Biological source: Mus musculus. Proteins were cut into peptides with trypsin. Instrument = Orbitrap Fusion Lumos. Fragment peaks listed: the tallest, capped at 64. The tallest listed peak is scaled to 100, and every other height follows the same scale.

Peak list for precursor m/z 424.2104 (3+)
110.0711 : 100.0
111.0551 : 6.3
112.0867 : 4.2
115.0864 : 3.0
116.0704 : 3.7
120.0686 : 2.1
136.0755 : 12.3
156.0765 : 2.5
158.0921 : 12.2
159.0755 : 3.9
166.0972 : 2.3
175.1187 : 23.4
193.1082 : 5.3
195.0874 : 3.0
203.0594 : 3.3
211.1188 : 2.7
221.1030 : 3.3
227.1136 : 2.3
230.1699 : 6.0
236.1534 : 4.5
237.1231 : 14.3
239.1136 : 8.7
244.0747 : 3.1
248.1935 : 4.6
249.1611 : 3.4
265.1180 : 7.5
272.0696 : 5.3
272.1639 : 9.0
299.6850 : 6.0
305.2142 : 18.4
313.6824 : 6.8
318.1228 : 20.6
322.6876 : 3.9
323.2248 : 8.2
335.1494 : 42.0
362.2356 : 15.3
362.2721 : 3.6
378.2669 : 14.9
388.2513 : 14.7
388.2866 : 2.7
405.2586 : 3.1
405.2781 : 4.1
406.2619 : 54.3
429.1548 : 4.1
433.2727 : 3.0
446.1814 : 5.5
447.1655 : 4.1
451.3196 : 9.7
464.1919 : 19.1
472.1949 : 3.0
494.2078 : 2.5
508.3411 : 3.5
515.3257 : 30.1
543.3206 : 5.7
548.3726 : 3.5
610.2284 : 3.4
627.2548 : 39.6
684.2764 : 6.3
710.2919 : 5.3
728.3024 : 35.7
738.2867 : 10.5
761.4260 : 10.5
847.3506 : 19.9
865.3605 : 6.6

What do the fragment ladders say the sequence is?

The neutral mass of the precursor (m/z 424.2104, 3+) is 1269.609 Da.

The y series goes from the C-terminus, and its starting value is water plus a proton (19.018):
y1 175.1187: +156.1009 = R
y2 335.1494: +160.0307 = C(+57.02)
y3 464.1919: +129.0425 = E
y4 627.2548: +163.0629 = Y
y5 728.3024: +101.0476 = T
y6 865.3605: +137.0581 = H
MH+ exceeds the last y ion by 405.26, corresponding to T with the terminal +304.21

b series | from N-terminus | start H+ (1.007):
b1 406.2619: +405.2546 = T with the terminal +304.21
b2 543.3206: +137.0587 = H

Peptide matched to the spectrum: [TMTpro]-THTYEC[Carbamidomethyl]R, computed mass 1269.610 Da.

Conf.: firm, 99%
Assignments:
| m/z | ion |
|---|---|
| 175.1187 | y1 |
| 335.1494 | y2 |
| 464.1919 | y3 |
| 627.2548 | y4 |
| 728.3024 | y5 |
| 865.3605 | y6 |
| 406.2619 | b1 |
| 543.3206 | b2 |
| 272.1639 | b2^2+ |
| 322.6876 | b3^2+ |
| 158.0921 | y1-NH3 |
| 318.1228 | y2-NH3 |
| 446.1814 | y3-H2O |
| 447.1655 | y3-NH3 |
| 610.2284 | y4-NH3 |
| 710.2919 | y5-H2O |
| 847.3506 | y6-H2O |
| 313.6824 | b3-H2O^2+ |
| 378.2669 | a1 |
| 515.3257 | a2 |
| 211.1188 | int HT-CO |
| 221.1030 | int HT-H2O |
| 237.1231 | int TY-CO |
| 239.1136 | int HT |
| 265.1180 | int TY |
| 110.0711 | imm(H) |
| 112.0867 | imm(R-NH3) |
| 136.0755 | imm(Y) |
| 305.2142 | whole tag |